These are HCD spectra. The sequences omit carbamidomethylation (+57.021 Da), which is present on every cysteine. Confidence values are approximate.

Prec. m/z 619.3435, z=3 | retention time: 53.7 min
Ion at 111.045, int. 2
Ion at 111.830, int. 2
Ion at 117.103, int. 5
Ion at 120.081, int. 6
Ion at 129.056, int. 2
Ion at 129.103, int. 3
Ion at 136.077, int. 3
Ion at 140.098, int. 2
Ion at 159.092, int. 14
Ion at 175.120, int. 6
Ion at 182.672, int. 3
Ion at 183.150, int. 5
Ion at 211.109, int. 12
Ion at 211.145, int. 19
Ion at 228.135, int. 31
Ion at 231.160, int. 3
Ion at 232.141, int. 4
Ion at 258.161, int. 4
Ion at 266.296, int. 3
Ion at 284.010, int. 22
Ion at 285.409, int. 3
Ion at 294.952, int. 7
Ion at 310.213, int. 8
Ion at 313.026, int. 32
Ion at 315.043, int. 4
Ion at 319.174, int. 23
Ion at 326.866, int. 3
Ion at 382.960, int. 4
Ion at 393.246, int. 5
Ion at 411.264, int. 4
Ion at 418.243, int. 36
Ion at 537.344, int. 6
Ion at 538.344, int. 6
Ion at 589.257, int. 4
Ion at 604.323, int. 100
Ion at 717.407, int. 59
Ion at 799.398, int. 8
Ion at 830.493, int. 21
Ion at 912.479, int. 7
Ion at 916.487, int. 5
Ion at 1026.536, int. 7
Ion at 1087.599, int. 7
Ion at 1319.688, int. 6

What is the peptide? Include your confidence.
VQPLVTMEQLLWVSGR
Confidence in the match: firm

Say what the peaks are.
y1 = 175.120 | y2 = 232.141 | y3 = 319.174 | y4 = 418.243 | y5 = 604.323 | y6 = 717.407 | y7 = 830.493 | y9 = 1087.599 | y11 = 1319.688 | b2 = 228.135 | b5 = 537.344 | b9 = 1026.536 | b2-NH3 = 211.109 | int(PL-CO) = 183.150 | int(PL) = 211.145 | int(PLV) = 310.213 | int(PLVT) = 411.264 | immonium W = 159.092

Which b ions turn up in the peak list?
b2, b5 and b9.

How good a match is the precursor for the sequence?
+3.3 ppm, based on a calculated m/z of 619.3415.

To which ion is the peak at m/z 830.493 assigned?
Peak at m/z 830.493, assigned y7: the last 7 residues (LLWVSGR), charge 1+.